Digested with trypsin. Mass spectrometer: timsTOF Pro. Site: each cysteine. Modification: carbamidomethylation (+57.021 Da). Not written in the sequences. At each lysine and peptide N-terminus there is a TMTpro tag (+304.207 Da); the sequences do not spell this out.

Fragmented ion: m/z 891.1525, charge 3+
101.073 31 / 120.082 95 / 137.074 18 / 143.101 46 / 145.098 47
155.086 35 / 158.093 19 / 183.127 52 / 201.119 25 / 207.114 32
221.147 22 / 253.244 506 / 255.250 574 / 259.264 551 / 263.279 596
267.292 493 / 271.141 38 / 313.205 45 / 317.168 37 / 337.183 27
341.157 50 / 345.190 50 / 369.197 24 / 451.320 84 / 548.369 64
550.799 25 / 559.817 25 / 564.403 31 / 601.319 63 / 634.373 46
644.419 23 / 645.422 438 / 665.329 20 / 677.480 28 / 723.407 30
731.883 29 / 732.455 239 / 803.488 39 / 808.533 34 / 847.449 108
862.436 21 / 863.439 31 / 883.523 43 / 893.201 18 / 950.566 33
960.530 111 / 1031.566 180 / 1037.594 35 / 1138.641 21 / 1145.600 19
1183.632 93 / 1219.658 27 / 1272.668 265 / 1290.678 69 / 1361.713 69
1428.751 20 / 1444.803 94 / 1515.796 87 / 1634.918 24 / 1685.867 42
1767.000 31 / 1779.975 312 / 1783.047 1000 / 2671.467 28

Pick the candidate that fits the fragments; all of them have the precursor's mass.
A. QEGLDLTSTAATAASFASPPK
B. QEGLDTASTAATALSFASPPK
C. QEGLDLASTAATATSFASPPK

Candidate C, QEGLDLASTAATATSFASPPK.

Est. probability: 99%
Peak labels: y_1 +K 451.320; y_2 +P 548.369; y_3 +P 645.422; y_4 +S 732.455; y_5 +A 803.488; y_6 +F 950.566; y_7 +S 1037.594; y_8 +T 1138.641; b_5 847.449; b_6 +L 960.530; b_7 +A 1031.566; b_9 +ST 1219.658; b_10 +A 1290.678; b_11 +A 1361.713; b_3-H2O 601.319; b_10-H2O 1272.668; b_13-H2O 1515.796; imm. F 120.082